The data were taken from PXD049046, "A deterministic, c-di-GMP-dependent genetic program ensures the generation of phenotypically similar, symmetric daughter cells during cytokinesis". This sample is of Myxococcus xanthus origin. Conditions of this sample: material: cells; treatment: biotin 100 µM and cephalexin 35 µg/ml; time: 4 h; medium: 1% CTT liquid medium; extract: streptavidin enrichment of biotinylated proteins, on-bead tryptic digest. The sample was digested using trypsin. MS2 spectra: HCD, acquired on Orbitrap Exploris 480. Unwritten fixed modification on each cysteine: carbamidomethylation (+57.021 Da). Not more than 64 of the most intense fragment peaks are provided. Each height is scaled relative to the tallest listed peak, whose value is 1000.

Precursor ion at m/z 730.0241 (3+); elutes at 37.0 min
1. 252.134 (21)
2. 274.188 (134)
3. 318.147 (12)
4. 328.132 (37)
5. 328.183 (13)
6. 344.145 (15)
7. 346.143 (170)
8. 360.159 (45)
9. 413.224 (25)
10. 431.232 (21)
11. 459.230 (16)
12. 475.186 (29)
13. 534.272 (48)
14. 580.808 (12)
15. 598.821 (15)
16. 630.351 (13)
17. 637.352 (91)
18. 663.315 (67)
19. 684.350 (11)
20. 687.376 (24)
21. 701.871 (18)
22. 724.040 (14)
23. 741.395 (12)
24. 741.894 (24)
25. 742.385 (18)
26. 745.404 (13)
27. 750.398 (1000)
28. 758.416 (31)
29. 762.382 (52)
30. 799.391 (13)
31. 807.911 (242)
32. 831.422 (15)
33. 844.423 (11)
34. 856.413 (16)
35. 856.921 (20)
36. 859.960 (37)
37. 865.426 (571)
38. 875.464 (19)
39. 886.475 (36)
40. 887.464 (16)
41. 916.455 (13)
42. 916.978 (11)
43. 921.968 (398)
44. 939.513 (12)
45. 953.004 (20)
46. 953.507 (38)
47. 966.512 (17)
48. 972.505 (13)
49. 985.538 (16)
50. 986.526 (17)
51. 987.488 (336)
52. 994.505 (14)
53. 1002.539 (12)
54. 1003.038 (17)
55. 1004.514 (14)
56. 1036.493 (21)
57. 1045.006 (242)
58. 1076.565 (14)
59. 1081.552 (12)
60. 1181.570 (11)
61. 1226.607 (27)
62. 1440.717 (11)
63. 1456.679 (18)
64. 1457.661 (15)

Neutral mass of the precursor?
Mass (neutral) 2187.050 Da, computed as (m/z − 1.00728) × 3.

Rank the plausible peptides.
{"VDMLDDPELRELVEMEVR": "secure, 99%"}

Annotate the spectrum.
y2 274.188
a3 318.147
b3-H2O 328.132
internal LDD 344.145
b3 346.143
internal DML 360.159
a4 431.232
b4 459.230
internal DMLD 475.186
y4 534.272
y9 2+ 580.808
y10 2+ 637.352
y5 663.315
y11 2+ 701.871
y12-H2O 2+ 741.395
y12 2+ 750.398
y6 762.382
y13-NH3 2+ 799.391
y13 2+ 807.911
y14-H2O 2+ 856.413
y14-H2O 2+ isotope 856.921
y14 2+ 865.426
y7 875.464
y15 2+ 921.968
y16 2+ 987.488
y8 1004.514
y17-NH3 2+ 1036.493
y17 2+ 1045.006
Likely also present: KGVTLLHVDREVANADWVLDAAGTQVQAGDAVVAR (5+, m/z 729.79): y7 687.376, y8 758.416, y9 886.475, y10 985.538